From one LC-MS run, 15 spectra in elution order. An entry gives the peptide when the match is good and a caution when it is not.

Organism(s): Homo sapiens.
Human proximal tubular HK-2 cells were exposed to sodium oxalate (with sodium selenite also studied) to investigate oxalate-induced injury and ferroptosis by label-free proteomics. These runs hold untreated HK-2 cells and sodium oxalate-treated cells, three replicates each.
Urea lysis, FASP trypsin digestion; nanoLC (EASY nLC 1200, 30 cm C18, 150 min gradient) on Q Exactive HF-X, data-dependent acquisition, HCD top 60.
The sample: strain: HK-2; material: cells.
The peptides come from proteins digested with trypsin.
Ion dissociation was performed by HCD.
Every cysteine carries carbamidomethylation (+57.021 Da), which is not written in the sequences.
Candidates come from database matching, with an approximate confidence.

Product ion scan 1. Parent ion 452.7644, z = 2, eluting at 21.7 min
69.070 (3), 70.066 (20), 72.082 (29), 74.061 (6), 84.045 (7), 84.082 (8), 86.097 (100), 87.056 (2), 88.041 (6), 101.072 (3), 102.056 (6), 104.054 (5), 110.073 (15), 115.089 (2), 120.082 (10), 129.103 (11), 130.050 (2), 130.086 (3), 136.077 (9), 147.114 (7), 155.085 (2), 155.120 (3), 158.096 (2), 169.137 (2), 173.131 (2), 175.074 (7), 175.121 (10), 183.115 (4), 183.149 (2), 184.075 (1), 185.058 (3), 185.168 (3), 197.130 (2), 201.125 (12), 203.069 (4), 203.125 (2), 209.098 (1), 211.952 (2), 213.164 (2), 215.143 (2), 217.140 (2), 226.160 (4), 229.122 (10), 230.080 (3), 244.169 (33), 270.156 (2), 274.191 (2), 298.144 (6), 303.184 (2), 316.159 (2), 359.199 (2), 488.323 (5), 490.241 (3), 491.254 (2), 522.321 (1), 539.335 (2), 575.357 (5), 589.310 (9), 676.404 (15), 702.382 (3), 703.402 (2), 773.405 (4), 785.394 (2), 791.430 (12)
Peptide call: IDTSTIVR
Conf.: almost certain, 99%
Elemental formula: C38H69N11O14; Calculated mass: 903.5025 Da; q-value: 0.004; Neutral mass: 903.514 Da; Residues whose order the peaks leave open: T5-I6
Annotation: 72.08 is imm(V), 74.06 is imm(T), 86.10 is imm(L/I), 88.04 is imm(D), 158.10 is y1-NH3, 175.12 is y1, 185.17 is int. IV-CO, 197.13 is int. TI-H2O, 201.13 is a2, 213.16 is int. IV, 215.14 is int. TI, 229.12 is b2, 274.19 is y2, 488.32 is y4, 575.36 is y5, 676.40 is y6, 791.43 is y7

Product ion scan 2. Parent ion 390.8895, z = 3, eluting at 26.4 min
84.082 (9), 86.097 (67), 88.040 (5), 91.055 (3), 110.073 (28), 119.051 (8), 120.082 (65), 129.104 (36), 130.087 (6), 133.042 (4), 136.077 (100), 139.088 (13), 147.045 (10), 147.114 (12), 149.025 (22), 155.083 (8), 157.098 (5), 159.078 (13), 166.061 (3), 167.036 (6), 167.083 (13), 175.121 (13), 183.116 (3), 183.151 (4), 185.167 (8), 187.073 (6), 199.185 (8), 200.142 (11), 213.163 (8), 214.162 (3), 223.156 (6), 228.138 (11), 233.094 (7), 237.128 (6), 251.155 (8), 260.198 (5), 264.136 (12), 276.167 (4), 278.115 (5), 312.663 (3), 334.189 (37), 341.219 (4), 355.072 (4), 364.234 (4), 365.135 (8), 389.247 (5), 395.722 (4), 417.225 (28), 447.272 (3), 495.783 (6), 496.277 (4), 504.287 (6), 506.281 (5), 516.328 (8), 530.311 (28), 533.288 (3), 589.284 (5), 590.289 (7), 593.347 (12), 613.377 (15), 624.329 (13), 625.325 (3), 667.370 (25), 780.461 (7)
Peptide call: unknown
Neutral mass: 1169.647 Da

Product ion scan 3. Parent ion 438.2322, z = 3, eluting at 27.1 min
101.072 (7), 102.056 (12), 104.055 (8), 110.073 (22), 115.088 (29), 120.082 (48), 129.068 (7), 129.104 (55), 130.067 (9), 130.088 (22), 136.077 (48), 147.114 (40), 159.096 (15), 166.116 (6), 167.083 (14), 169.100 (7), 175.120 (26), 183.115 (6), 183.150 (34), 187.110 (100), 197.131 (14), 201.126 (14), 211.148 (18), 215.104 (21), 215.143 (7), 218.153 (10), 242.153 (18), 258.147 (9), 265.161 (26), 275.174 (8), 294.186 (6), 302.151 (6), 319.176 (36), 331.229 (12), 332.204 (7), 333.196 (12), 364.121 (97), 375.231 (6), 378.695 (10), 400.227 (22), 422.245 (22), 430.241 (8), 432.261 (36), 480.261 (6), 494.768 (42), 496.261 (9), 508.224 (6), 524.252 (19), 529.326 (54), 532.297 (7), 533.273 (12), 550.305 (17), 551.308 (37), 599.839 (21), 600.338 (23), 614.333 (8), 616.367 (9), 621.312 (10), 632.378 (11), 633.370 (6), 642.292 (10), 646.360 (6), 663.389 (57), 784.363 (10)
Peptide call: GSEHLPYPLGSR
Conf.: highly likely, 85%
Alternatives: other - less likely, 15%
Elemental formula: C58H89N17O18; Calculated mass: 1311.6571 Da; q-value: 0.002; Neutral mass: 1311.675 Da; Residues whose order the peaks leave open: G1-L5, P6-Y7, G10-S11
Annotation: 102.06 is imm(E), 110.07 is imm(H), 136.08 is imm(Y), 175.12 is y1, 265.16 is y5++, 302.15 is y3-NH3, 319.18 is y3, 432.26 is y4, 524.25 is b5

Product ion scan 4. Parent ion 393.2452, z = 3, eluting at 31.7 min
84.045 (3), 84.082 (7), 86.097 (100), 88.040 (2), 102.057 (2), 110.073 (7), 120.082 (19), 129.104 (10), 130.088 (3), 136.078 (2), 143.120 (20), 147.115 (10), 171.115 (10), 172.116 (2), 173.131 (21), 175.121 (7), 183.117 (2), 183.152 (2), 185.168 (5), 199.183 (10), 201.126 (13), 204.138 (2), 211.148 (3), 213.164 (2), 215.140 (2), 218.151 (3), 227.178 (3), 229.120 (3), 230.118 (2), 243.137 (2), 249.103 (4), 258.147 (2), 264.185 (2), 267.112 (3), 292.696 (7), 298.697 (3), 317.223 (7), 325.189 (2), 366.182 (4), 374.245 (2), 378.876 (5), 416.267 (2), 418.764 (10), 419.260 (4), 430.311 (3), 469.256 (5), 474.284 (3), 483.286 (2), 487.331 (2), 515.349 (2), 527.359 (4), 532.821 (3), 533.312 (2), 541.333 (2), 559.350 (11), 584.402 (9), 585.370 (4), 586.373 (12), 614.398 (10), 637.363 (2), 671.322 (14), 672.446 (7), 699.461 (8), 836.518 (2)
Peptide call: IVEHLGLQIR
Conf.: almost certain, 99%
Elemental formula: C53H92N16O14; Calculated mass: 1176.6979 Da; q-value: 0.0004; Neutral mass: 1176.714 Da; Residues whose order the peaks leave open: Q8-I9
Annotation: 84.05 is imm(E-H2O), 86.10 is imm(L/I), 102.06 is imm(E), 110.07 is imm(H), 175.12 is y1, 185.17 is a2, 213.16 is b2, 325.19 is b6++, 366.18 is int. VEH, 416.27 is y3, 418.76 is y7++, 474.28 is y8-H2O++, 483.29 is y8++, 532.82 is y9++, 586.37 is y5, 699.46 is y6, 836.52 is y7

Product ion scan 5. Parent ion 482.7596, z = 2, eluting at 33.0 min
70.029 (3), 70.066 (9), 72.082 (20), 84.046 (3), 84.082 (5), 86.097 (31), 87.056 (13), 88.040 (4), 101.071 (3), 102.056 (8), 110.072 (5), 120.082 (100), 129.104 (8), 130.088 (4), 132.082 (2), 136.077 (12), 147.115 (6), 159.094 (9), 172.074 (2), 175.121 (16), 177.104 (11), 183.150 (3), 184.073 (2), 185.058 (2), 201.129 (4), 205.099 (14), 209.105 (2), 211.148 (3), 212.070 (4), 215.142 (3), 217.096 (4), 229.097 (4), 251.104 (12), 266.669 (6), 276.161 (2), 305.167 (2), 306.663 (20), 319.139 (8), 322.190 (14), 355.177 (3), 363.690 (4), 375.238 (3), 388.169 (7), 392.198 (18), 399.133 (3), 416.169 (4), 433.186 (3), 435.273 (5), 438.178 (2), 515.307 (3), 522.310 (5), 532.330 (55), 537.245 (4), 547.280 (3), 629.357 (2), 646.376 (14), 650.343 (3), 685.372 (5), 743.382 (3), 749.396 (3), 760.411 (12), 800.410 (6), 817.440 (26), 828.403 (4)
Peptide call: FGNNPIFR
Conf.: almost certain, 99%
Elemental formula: C45H65N13O11; Calculated mass: 963.4926 Da; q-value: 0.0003; Neutral mass: 963.505 Da; Residues whose order the peaks leave open: none
Annotation: 70.07 is imm(P), 86.10 is imm(L/I), 87.06 is imm(N), 120.08 is imm(F), 172.07 is int. GN, 175.12 is y1, 177.10 is a2, 183.15 is int. PI-CO, 205.10 is b2, 211.15 is int. PI, 229.10 is int. NN, 266.67 is y4++, 305.17 is y2-NH3, 319.14 is b3, 322.19 is y2, 433.19 is b4, 435.27 is y3, 515.31 is y4-NH3, 532.33 is y4, 629.36 is y5-NH3, 646.38 is y5, 743.38 is y6-NH3, 760.41 is y6, 800.41 is y7-NH3, 817.44 is y7

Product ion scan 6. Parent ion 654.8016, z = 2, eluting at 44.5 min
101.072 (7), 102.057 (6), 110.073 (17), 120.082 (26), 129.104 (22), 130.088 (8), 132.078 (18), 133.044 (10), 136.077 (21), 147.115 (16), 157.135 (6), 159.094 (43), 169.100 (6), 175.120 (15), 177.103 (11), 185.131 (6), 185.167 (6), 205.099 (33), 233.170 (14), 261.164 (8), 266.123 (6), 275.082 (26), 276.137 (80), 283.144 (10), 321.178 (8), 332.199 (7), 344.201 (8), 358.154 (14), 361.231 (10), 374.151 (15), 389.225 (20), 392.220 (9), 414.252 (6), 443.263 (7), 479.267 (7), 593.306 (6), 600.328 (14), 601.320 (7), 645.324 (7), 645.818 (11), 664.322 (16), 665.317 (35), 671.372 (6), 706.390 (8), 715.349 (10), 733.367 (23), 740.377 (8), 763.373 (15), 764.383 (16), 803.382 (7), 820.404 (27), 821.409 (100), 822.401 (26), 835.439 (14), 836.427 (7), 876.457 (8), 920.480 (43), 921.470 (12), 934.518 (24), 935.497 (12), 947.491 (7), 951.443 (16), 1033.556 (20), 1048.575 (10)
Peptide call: GNWMSPADFQR
Conf.: more likely than not, 75%
Alternatives: other - less likely, 25%
Neutral mass: 1307.589 Da
Annotation: 101.07 is imm(Q), 120.08 is imm(F), 159.09 is imm(W), 175.12 is y1, 358.15 is b3, 733.37 is y6, 803.38 is y7-NH3, 820.40 is y7, 951.44 is y8

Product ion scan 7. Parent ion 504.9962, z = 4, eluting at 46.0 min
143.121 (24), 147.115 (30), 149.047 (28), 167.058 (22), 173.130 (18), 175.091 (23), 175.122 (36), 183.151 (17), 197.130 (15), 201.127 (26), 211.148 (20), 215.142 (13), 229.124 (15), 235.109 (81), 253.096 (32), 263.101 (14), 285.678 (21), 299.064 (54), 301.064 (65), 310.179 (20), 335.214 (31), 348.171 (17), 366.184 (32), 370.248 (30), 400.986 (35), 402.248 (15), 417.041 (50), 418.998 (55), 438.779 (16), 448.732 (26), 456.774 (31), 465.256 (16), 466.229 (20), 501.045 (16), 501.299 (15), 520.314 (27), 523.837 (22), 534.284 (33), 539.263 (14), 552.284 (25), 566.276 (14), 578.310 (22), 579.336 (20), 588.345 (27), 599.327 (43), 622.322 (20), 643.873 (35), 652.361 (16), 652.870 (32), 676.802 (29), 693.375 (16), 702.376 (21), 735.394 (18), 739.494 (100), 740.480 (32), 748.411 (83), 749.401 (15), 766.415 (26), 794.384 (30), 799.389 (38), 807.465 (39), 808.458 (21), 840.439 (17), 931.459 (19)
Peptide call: HDLVSLCNFHNYDNLR
Conf.: highly likely, 90%
Elemental formula: C87H129N27O27S; Calculated mass: 2015.9272 Da; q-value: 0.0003; Neutral mass: 2015.956 Da; Residues whose order the peaks leave open: H1-D2, C7-F9, N11-D13, N14-L15
Annotation: 175.12 is y1, 253.10 is b2, 348.17 is b3-H2O, 366.18 is b3, 402.25 is y3, 465.26 is b4, 466.23 is y7++, 534.28 is b5-H2O, 552.28 is b5, 676.80 is y10++, 794.38 is y6, 931.46 is y7

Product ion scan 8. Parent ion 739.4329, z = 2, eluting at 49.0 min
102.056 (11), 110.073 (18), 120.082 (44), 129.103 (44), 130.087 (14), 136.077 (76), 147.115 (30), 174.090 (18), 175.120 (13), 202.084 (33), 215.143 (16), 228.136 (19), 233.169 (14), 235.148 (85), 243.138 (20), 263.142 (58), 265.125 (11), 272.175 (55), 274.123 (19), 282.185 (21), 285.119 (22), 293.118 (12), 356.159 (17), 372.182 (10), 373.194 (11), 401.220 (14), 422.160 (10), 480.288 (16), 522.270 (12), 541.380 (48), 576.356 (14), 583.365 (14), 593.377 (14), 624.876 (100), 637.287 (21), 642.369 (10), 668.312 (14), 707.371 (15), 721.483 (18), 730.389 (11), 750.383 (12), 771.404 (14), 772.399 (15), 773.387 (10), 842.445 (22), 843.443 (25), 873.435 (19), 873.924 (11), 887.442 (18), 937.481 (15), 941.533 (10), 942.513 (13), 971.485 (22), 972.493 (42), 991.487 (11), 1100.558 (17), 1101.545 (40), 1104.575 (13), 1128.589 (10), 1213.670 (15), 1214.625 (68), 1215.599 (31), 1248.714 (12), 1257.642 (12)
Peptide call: not identified
Neutral mass: 1476.851 Da

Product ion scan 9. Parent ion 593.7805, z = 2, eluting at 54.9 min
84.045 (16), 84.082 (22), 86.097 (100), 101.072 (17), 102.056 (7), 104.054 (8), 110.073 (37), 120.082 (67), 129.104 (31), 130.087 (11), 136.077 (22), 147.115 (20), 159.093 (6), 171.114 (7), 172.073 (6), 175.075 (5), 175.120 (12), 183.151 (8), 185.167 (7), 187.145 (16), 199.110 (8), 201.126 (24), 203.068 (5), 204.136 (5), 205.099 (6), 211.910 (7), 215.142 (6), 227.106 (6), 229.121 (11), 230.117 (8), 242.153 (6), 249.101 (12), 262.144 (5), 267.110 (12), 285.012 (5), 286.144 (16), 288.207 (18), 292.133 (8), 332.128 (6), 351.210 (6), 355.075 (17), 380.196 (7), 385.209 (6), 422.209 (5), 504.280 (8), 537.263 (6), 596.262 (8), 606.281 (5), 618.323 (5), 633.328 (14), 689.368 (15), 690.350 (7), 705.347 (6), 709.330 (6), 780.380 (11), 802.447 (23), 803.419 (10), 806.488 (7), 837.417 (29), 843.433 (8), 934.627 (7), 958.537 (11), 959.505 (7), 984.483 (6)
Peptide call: DSFGFETDLR
Conf.: almost certain, 99%
Elemental formula: C52H75N13O19; Calculated mass: 1185.5302 Da; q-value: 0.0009; Neutral mass: 1185.546 Da; Residues whose order the peaks leave open: D1-S2, T7-D8
Annotation: 84.05 is imm(E-H2O), 86.10 is imm(L/I), 102.06 is imm(E), 120.08 is imm(F), 175.08 is a2, 175.12 is y1, 203.07 is b2, 288.21 is y2, 292.13 is int. SFG, 332.13 is b3-H2O, 504.28 is y4, 633.33 is y5, 780.38 is y6, 837.42 is y7, 984.48 is y8

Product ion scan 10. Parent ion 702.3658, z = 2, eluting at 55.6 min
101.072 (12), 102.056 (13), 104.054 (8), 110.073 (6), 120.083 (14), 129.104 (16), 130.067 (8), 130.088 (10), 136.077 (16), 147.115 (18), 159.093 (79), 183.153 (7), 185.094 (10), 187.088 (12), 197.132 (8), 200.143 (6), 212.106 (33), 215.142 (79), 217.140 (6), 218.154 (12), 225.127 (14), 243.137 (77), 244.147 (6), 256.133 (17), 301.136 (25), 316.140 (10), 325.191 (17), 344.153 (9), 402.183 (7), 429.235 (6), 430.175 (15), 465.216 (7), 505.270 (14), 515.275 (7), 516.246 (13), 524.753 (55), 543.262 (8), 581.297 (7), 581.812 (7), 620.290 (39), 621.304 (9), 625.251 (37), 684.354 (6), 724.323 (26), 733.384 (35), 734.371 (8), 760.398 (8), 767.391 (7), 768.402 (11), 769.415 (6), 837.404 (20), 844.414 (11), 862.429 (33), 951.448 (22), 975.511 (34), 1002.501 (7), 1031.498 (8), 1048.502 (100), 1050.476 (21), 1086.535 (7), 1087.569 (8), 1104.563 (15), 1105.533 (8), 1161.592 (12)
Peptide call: EILPNLVCCSAK
Conf.: almost certain, 99%
Elemental formula: C59H102N16O19S2; Calculated mass: 1402.6949 Da; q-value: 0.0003; Neutral mass: 1402.717 Da; Residues whose order the peaks leave open: E1-I2, C9-S10
Annotation: 102.06 is a1, 129.10 is y1-H2O, 130.09 is y1-NH3, 147.12 is y1, 200.14 is y2-H2O, 212.11 is int. PN, 215.14 is a2, 218.15 is y2, 225.13 is b2-H2O, 243.14 is b2, 325.19 is int. LPN, 465.22 is y4, 516.25 is y9-NH3++, 524.75 is y9++, 581.30 is y10++, 625.25 is y5, 724.32 is y6, 837.40 is y7, 951.45 is y8, 1048.50 is y9, 1161.59 is y10

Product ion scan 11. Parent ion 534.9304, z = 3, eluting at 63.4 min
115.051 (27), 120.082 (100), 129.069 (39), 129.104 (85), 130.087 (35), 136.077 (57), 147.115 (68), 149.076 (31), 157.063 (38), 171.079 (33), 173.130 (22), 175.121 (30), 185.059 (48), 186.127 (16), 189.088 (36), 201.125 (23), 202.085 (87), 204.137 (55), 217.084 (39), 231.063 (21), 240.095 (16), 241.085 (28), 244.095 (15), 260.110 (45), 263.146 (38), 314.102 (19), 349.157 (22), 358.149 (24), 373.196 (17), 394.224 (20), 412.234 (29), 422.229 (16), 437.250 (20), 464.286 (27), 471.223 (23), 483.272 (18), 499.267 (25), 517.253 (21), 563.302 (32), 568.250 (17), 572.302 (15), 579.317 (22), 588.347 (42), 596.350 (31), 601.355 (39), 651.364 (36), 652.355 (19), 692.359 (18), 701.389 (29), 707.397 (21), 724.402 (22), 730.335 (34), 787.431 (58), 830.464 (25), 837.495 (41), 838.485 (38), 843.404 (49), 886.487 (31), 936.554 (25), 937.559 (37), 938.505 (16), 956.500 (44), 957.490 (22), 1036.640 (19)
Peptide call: SNEEEQVWHFLGK
Conf.: almost certain, 99%
Elemental formula: C72H103N19O23; Calculated mass: 1601.7474 Da; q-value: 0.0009; Neutral mass: 1601.769 Da; Residues whose order the peaks leave open: S1-N2, E5-Q6, F10-L11
Annotation: 120.08 is imm(F), 129.10 is y1-H2O, 130.09 is y1-NH3, 147.12 is y1, 185.06 is b2-NH3, 186.13 is y2-H2O, 202.09 is b2, 204.14 is y2, 314.10 is b3-NH3, 394.22 is y6++, 464.29 is y4, 499.27 is y8-NH3++, 563.30 is y9-H2O++, 572.30 is y9++, 601.36 is y5, 692.36 is y11-H2O++, 787.43 is y6, 886.49 is y7

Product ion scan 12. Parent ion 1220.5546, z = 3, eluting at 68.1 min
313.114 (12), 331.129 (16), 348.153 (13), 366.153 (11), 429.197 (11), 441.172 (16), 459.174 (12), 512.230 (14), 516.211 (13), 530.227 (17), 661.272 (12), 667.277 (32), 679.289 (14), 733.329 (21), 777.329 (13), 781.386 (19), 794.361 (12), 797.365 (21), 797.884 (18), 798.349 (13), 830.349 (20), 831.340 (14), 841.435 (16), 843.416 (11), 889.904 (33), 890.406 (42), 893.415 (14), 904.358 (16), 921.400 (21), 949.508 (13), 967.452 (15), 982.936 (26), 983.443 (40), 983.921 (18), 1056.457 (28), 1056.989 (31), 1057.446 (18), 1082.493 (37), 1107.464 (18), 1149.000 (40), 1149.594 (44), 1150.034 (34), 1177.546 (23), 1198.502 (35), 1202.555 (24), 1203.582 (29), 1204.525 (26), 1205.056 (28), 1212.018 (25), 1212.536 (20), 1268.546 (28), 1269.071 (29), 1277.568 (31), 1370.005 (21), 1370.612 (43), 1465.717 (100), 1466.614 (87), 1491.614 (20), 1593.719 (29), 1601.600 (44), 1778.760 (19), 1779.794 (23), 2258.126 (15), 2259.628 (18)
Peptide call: NQSQGYNQWQQGQFWGQKPWSQ(deam)HYHQGYY
Conf.: about even, 40%
Alternatives: N(deam)QSQGYNQWQQGQFWGQKPWSQHYHQGYY - less likely, 25%; NQSQGYNQWQQGQFWGQ(deam)KPWSQHYHQGYY - less likely, 15%; other - less likely, 20%
Positional isomers that this scan does not fully resolve.
Neutral mass: 3658.642 Da
Annotation, assuming the first: 313.11 is b3-NH3, 441.17 is b4-NH3, 530.23 is y4, 667.28 is y5, 830.35 is y6, 890.41 is y14++, 983.44 is y15++, 1056.99 is y16++, 1204.53 is y19-H2O++, 1269.07 is y20-NH3++, 1277.57 is y20++, 1370.61 is y21++, 1466.61 is y11, 1779.79 is y14

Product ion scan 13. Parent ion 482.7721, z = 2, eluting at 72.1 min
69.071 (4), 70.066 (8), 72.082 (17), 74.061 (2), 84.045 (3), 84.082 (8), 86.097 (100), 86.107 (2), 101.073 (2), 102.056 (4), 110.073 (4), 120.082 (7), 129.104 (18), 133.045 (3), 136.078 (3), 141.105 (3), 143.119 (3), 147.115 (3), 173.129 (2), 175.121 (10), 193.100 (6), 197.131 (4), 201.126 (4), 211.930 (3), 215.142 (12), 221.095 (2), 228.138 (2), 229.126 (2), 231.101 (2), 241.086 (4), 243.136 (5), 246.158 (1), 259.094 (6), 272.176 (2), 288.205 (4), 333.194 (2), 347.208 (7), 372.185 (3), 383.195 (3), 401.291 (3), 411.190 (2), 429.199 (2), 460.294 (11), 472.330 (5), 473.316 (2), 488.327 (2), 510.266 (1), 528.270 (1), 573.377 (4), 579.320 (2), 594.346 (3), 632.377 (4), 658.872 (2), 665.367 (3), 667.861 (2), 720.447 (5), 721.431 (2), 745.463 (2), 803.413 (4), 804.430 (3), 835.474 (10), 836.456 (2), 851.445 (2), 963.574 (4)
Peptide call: QFNSSLLR
Conf.: about even, 55%
Alternatives: other - about even, 45%
Neutral mass: 963.530 Da
Annotation: 84.05 is imm(Q-NH3), 86.10 is imm(L/I), 101.07 is a1, 120.08 is imm(F), 175.12 is y1, 288.21 is y2, 401.29 is y3, 488.33 is y4, 836.46 is y7

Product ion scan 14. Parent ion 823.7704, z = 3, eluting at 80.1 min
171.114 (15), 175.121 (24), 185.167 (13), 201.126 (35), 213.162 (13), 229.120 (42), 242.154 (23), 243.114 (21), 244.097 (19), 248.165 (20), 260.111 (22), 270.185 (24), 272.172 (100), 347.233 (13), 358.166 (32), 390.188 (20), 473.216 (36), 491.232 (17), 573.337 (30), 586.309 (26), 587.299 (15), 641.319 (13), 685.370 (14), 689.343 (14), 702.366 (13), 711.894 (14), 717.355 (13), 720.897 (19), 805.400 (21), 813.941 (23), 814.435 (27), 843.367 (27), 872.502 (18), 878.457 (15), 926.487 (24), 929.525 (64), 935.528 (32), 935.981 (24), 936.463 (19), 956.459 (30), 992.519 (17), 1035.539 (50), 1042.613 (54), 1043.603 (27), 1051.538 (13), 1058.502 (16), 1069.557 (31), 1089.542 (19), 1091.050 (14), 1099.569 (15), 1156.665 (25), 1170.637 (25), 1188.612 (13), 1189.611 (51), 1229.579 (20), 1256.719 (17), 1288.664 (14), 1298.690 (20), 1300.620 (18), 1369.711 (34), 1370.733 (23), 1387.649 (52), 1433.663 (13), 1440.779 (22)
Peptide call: SALQSINEWAAQT(-h2o)TDGKLPEVTK
Conf.: less likely, 15%
Alternatives: SALQSINEWAAQTT(-h2o)DGKLPEVTK - less likely, 15%; SALQSINEWAAQTTD(-h2o)GKLPEVTK - less likely, 10%; other - about even, 60%
Positional isomers that this scan does not fully resolve.
Neutral mass: 2468.289 Da
Annotation, assuming the first: 248.17 is y2, 347.23 is y3, 573.34 is y5, 685.37 is y13++, 711.89 is y14-H2O++, 720.90 is y14++, 805.40 is y15-NH3++, 813.94 is y15++, 878.46 is y16++, 926.49 is y17-H2O++, 1035.54 is y19++, 1091.05 is y20-NH3++, 1099.57 is y20++, 1170.64 is y11, 1298.69 is y12, 1369.71 is y13, 1440.78 is y14

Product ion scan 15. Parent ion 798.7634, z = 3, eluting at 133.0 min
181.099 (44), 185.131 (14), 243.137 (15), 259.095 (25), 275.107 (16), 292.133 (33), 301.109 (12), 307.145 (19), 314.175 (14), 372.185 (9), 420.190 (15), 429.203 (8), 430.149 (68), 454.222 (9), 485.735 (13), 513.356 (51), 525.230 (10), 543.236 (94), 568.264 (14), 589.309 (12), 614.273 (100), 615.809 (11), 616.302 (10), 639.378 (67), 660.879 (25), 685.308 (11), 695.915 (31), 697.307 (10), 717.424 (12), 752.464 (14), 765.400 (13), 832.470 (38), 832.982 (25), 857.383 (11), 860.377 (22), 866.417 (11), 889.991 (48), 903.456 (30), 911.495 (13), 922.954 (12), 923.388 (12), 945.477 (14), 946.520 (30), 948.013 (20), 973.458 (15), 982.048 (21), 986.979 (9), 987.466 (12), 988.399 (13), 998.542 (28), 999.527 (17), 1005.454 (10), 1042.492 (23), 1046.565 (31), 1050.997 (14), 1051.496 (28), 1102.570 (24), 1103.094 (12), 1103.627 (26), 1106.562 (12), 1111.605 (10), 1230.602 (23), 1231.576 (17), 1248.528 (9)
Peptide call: LGLSDHEIDRLELQNGRCLR
Conf.: less likely, 35%
Alternatives: GDESNIAIGM(ox)IAALTQ(deam)KAISAFR - less likely, 5%; other - about even, 60%
More than one peptide fits the precursor and some of the fragments.
Neutral mass: 2393.268 Da
Annotation, assuming the first: 765.40 is y12++, 903.46 is y7, 999.53 is y8-NH3